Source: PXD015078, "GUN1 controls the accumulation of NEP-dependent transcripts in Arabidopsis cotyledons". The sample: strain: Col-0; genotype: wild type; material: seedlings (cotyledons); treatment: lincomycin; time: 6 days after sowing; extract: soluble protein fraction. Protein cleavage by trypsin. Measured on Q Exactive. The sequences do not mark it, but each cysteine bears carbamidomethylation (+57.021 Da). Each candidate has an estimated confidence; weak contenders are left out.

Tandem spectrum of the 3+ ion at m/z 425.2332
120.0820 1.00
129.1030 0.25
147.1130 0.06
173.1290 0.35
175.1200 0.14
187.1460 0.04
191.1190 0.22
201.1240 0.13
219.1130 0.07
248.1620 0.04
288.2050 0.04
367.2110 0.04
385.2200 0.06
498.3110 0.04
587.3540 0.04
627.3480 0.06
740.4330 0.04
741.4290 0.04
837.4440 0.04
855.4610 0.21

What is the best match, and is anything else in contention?
FATVDLELHTK 0.99

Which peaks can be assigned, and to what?
120.0820 (imm(F)) | 129.1030 (y1-H2O) | 147.1130 (y1) | 173.1290 (int. TV-CO) | 191.1190 (a2) | 201.1240 (int. TV) | 219.1130 (b2) | 248.1620 (y2) | 367.2110 (y3-H2O) | 385.2200 (y3) | 498.3110 (y4) | 627.3480 (y5) | 740.4330 (y6) | 837.4440 (y7-H2O) | 855.4610 (y7)

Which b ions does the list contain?
b2.